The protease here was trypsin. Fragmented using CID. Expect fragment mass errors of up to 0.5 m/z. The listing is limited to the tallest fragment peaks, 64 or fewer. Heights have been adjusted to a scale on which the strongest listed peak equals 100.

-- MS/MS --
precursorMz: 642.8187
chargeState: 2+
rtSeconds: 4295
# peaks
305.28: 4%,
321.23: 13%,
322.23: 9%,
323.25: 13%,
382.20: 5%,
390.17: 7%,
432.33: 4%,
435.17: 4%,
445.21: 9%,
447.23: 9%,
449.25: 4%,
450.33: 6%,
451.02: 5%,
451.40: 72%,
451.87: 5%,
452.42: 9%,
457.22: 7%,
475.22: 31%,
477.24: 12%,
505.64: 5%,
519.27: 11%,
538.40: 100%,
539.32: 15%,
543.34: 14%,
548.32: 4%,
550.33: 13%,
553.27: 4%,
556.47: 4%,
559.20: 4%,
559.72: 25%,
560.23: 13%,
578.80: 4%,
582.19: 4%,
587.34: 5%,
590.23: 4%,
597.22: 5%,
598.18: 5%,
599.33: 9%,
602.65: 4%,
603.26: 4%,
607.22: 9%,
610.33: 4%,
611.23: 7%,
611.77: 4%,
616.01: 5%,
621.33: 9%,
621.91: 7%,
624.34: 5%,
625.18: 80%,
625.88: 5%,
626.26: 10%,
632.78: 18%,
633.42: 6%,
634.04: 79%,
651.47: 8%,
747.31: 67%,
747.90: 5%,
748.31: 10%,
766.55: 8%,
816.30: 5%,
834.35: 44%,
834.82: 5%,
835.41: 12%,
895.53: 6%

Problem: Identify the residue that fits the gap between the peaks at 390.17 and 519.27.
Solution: Here the gap is 129.10, a match for glutamate (E) with its residue mass of 129.04.

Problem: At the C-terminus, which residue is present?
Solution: Lysine, K.

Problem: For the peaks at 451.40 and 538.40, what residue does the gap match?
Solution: The gap comes to 87.00. The residue that fits is serine (S), residue mass 87.03.

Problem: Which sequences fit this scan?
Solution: [Acetyl]-M[Oxidation]EAEDLSK[TMTpro] (prob. 99%)

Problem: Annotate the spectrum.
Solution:
538.40	y2
634.04	prec-H2O++
451.40	y1
747.31	b6
834.35	b7
539.32	y2 13C
519.27	b4
766.55	y4
651.47	y3
390.17	b3
895.53	y5
633.42	y3-H2O
816.30	b7-H2O
548.32	y7++